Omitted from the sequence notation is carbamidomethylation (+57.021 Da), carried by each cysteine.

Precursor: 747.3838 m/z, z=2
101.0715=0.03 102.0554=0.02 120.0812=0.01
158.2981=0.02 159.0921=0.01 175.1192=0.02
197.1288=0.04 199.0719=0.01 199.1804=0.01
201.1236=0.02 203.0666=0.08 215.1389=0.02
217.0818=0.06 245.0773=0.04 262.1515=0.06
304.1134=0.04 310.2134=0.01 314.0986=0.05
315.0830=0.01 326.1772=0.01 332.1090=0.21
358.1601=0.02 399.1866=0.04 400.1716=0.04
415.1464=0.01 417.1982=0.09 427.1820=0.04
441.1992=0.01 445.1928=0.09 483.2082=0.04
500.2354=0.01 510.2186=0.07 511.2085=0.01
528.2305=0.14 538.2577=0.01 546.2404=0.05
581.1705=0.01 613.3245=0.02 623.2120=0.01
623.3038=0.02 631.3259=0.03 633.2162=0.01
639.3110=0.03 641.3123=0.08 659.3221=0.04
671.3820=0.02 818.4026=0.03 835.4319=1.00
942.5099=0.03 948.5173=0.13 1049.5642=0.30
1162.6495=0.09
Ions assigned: 175.12 (y1+ +R); 262.15 (y2+ +S); 538.26 (y4+ +FE); 639.31 (y5+ +T); 835.43 (y7+ +PV); 948.52 (y8+ +I); 1049.56 (y9+ +T); 1162.65 (y10+ +I); 203.07 (b2+ +SN[Deamidated]); 332.11 (b3+ +E); 445.19 (b4+ +I); 546.24 (b5+ +T); 659.32 (b6+ +I); 818.40 (y7-NH3+); 314.10 (b3-H2O+); 315.08 (b3-NH3+); 427.18 (b4-H2O+); 528.23 (b5-H2O+); 641.31 (b6-H2O+); 304.11 (a3+); 417.20 (a4+); 631.33 (a6+); 197.13 (int PV); 199.07 (int ES-H2O); 201.12 (int VT); 215.14 (int IT); 217.08 (int ES); 245.08 (int N[Deamidated]E); 310.21 (int IPV); 358.16 (int N[Deamidated]EI); 102.06 (immonium E); 120.08 (immonium F)
Sequence: SN[Deamidated]EITIPVTFESR
Certainty: 0.99
Elemental formula: C65H104N16O24
Calculated monoisotopic mass: 1492.7409 Da
Explained intensity: 87%
Bonds covered: 9 of 12
Source protein: Heat shock protein beta-1 (HSPB1, P04792)
Position in protein: 176-188
Neutral mass: 1492.753 Da
Order taken from the database: S1-N2, P7-V8, F10-E11

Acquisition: The biological material was derived from Homo sapiens. MS2 fragmentation method: HCD.